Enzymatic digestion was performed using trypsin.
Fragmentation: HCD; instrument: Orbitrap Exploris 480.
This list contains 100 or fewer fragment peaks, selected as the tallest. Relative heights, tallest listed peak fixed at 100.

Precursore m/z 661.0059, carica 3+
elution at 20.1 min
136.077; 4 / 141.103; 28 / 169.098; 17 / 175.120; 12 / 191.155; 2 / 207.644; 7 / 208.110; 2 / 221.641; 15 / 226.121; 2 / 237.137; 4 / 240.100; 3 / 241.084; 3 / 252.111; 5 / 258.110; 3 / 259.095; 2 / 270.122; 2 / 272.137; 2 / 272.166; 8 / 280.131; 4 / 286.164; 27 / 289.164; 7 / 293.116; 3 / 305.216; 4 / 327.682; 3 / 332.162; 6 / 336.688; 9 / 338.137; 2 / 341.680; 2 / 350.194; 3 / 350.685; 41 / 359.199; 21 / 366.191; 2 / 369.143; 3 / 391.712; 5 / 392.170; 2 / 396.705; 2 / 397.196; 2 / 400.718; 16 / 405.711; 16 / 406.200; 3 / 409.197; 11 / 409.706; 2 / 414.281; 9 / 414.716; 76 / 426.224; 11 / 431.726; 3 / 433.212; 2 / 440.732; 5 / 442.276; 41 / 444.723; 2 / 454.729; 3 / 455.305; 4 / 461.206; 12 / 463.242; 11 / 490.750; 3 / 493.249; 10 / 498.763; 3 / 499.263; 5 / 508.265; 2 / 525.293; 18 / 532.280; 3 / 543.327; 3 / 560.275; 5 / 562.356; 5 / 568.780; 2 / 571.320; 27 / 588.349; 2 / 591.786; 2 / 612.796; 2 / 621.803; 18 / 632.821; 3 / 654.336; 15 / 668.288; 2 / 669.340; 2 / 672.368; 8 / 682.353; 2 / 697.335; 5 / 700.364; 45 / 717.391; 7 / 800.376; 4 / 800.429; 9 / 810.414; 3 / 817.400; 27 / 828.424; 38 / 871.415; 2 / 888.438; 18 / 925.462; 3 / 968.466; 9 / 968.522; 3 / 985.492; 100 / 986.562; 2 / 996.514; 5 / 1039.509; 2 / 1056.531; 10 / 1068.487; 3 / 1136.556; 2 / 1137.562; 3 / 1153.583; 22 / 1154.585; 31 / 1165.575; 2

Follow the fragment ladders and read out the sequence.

The precursor ion at m/z 661.0059 carries charge 3+, so its neutral mass is 1979.996 Da.

y series, read from the C-terminus, starting from water plus a proton (19.018):
y1 175.120: +156.102 = R
y2 289.164: +114.044 = N
y3 426.224: +137.060 = H
y4 525.293: +99.069 = V
y5 654.336: +129.043 = E
y6 817.400: +163.064 = Y
y7 888.438: +71.038 = A
y8 985.492: +97.054 = P
y9 1056.531: +71.039 = A
y10 1153.583: +97.052 = P
Beyond the last y ion, up to the whole peptide (MH+): 827.42 = a gap, not read here

b ions read from the N-terminal end; the starting point is a proton (1.007):
b1 442.276: +441.269 = H with the terminal +304.21
b2 571.320: +129.044 = E
b3 700.364: +129.044 = E
b4 828.424: +128.060 = Q
b6 996.514: +168.090 = a gap (could be A + P, in either order)

This spectrum was matched to (tmtpro)-HEEQPAPAYEVHNR, which has a computed mass of 1979.977 Da.

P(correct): 99%
Peak assignments: 136.077 is immonium Y; 141.103 is internal PA-28; 169.098 is internal PA; 175.120 is y1; 221.641 is b1^2; 226.121 is internal QP; 237.137 is internal VH; 240.100 is internal EQ-18; 241.084 is internal EE-18; 252.111 is internal HN; 258.110 is internal EQ; 259.095 is internal EE; 272.137 is y2-17; 286.164 is b2^2; 289.164 is y2; 293.116 is internal YE; 305.216 is cleaved tag; 332.162 is internal PAY; 341.680 is b3-18^2; 350.685 is b3^2; 405.711 is b4-18^2; 406.200 is b4-17^2; 414.281 is a1; 414.716 is b4^2; 426.224 is y3; 442.276 is b1; 444.723 is y7^2; 454.729 is b5-17^2; 461.206 is internal PAYE; 463.242 is b5^2; 493.249 is y8^2; 498.763 is b6^2; 508.265 is y4-17; 525.293 is y4; 543.327 is a2; 560.275 is internal PAYEV; 568.780 is y10-17^2; 571.320 is b2; 654.336 is y5; 672.368 is a3; 682.353 is b3-18; 697.335 is y12-17^2; 700.364 is b3; 800.376 is y6-17; 800.429 is a4; 810.414 is b4-18; 817.400 is y6; 828.424 is b4; 871.415 is y7-17; 888.438 is y7; 968.466 is y8-17; 968.522 is a6; 985.492 is y8; 996.514 is b6; 1039.509 is y9-17; 1056.531 is y9; 1136.556 is y10-17; 1137.562 is y10-17+i; 1153.583 is y10; 1154.585 is y10+i